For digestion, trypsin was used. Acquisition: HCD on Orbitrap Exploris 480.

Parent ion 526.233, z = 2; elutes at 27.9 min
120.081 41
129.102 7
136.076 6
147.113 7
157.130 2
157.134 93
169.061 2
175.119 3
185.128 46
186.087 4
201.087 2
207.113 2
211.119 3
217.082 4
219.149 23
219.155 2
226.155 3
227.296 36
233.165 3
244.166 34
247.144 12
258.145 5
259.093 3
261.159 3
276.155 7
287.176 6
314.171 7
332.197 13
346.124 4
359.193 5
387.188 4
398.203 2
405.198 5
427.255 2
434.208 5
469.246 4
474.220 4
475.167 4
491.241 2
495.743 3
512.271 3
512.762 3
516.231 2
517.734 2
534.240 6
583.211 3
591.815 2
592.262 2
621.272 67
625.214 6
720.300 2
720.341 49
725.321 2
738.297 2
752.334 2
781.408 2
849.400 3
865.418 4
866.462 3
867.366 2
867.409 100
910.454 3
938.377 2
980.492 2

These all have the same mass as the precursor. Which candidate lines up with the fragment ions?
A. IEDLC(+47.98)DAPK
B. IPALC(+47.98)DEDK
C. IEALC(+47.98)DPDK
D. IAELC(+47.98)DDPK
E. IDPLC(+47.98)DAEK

D fits best. Count the b and y ions that match: 3 for A, 2 for B, 8 for C, 10 for D and 3 for E.

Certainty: 90%
Assigned peaks: y1 (147.11), y2 (244.17), y3 (359.19), y4 (474.22), y5 (625.21), y6 (738.30), y8 (938.38), b2 (185.13), b3 (314.17), b4 (427.26), y1-H2O (129.10), y2-H2O (226.16), a2 (157.13)